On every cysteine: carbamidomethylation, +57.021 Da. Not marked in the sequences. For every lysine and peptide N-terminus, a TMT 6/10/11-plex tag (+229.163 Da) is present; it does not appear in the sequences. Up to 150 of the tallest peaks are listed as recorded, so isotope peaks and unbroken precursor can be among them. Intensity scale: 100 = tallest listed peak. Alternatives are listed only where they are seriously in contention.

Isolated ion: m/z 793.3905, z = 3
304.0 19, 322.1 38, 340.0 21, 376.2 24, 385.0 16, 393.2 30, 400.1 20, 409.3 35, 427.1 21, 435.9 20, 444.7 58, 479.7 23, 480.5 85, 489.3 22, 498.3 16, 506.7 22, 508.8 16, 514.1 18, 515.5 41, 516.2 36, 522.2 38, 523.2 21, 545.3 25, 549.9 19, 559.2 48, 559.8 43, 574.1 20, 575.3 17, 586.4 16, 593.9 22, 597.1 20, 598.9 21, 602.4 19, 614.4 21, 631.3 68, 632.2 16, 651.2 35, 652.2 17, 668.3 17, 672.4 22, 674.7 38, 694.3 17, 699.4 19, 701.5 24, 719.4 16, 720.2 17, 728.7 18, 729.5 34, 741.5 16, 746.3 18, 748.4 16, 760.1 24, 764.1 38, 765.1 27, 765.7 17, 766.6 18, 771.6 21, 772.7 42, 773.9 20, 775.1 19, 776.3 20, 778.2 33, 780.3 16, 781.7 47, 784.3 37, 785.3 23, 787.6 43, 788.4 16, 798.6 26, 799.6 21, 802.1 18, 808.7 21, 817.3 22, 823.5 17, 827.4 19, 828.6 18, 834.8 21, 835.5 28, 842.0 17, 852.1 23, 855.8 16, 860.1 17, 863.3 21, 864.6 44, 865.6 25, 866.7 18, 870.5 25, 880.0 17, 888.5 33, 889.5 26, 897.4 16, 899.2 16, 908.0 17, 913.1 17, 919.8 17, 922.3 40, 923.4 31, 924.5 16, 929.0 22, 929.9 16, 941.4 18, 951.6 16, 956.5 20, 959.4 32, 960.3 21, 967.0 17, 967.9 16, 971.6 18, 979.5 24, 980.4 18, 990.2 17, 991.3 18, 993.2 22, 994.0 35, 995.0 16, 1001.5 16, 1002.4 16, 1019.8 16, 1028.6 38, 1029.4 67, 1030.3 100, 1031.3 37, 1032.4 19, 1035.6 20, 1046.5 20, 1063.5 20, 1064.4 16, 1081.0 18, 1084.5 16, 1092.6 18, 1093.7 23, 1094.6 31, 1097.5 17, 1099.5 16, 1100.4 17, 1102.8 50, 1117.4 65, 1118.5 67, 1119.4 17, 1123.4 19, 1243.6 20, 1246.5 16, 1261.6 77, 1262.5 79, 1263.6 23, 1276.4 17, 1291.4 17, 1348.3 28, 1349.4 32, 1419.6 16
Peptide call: SEGAGEGAAASPELSALEEAFR
Conf.: secure, 99%
Also possible: none close
Modifications: only the fixed ones; Chemical formula: C98[13C]4H161N26[15N]O38; Error: -4.4 ppm; Species: Homo sapiens; Cleavage: one end was not made by the enzyme; Residues whose order the peaks leave open: S1-E2, G3-A4, G5-G7, P12-E13
Identified fragments: 322.1 y2, 393.2 y3, 522.2 y4, 559.2 b11²⁺, 574.1 b4, 631.3 y11²⁺ or b5, 651.2 y5, 652.2 y5 iso1, 672.4 b13²⁺, 674.7 y12²⁺, 764.1 y6, 772.7 b15²⁺, 781.7 y15²⁺, 787.6 precursor-H2O³⁺, 817.3 b7, 835.5 y7, 864.6 b17²⁺, 888.5 b8, 922.3 y8, 929.0 b18²⁺, 941.4 b9-H2O, 959.4 b9, 960.3 b9 iso1, 967.0 y20²⁺, 1029.4 b20²⁺, 1030.3 b10, 1031.3 b10 iso1, 1035.6 y9, 1102.8 b21²⁺, 1117.4 b11, 1261.6 y11, 1419.6 y13

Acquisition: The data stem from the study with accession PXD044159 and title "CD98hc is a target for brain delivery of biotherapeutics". Sample origin: Homo sapiens. The protein sample was treated with trypsin for digestion. The mass spectrometer used was Orbitrap Fusion, with CID as the fragmentation method. Expect fragment mass errors of up to 0.5 m/z.